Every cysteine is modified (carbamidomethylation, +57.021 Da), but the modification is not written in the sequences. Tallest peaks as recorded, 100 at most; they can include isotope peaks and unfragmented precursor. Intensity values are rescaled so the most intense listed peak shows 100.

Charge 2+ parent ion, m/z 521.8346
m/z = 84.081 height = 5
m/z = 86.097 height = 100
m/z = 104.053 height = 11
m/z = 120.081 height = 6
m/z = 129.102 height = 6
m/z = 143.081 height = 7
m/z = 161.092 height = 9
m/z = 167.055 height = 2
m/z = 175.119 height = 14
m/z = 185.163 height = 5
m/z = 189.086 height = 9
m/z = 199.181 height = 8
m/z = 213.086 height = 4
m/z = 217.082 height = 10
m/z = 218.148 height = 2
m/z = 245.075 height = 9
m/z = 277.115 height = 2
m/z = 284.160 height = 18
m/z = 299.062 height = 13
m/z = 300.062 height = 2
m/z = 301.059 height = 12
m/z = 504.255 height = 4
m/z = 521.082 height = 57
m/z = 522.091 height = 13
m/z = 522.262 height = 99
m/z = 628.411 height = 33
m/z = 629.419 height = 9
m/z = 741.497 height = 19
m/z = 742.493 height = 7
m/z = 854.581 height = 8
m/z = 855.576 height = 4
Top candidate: STLINLLLR (0.99)
Mods: none; Chemical formula: C47H87N13O13; Precursor mass error: +0.0 ppm; Bonds covered: 4 of 8; Species: Pseudomonas putida; Precursor neutral mass: 1041.655 Da; Stretches of unproven order: S1-T2, N5-L8
Interpreted peaks: {"86.097": "imm. L/I", "161.092": "a2", "175.119": "y1", "189.086": "b2", "284.160": "b3-H2O", "628.411": "y5", "629.419": "y5 iso1", "741.497": "y6", "854.581": "y7"}

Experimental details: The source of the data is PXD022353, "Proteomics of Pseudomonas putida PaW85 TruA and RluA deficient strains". The sample under study is from Pseudomonas putida KT2440. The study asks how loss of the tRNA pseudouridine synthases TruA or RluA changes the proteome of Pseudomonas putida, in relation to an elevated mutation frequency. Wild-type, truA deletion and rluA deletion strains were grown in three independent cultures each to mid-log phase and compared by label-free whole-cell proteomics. Conditions of this sample: strain: PaW85 (KT2440 isogenic); material: whole cells; genotype: truA deletion; medium: M9 glucose + casamino acids; time: mid-log phase. The protein sample was treated with trypsin for digestion. Run on LTQ Orbitrap XL.